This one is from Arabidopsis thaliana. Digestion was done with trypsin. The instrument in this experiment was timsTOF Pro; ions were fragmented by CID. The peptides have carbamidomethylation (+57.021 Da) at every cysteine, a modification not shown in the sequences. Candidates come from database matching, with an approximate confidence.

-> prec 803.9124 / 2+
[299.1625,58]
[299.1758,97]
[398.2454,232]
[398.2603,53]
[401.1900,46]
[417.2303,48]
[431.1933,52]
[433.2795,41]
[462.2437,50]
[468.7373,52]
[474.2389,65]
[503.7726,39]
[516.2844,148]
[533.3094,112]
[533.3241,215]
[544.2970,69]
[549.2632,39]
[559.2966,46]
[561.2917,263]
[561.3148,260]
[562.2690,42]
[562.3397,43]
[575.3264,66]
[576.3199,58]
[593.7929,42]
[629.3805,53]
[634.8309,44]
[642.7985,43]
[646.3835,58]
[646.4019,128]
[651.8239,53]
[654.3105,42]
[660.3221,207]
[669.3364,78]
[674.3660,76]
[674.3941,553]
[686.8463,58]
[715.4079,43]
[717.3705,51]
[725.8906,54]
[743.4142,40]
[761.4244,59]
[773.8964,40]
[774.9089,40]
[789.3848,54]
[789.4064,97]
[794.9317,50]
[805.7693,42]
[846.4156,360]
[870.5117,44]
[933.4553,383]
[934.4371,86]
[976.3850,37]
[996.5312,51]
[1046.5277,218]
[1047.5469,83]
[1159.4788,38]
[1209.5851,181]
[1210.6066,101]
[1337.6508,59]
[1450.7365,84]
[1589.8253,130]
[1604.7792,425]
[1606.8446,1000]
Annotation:
417.2303: y4
474.2389: y5
674.3660: y7
789.3848: y8
846.4156: y9
1046.5277: y11
1209.5851: y12
1337.6508: y13
669.3364: y13 2+
1450.7365: y14
398.2454: b4
561.3148: b5
674.3941: b6
761.4244: b7
933.4553: b9
660.3221: y13-H2O 2+
717.3705: y14-NH3 2+
743.4142: b7-H2O
533.3094: a5
299.1758: internal GLQ
Peptide call: VGLQYLSGDISGGNAR [0.99]
Modifications: none | Formula: C68H111N21O24 | Monoisotopic mass: 1605.8111 Da | Explained intensity: 43% | Bonds covered: 10 of 15 | Order not shown by the fragments: V1-G2, I10-S11, G13-R16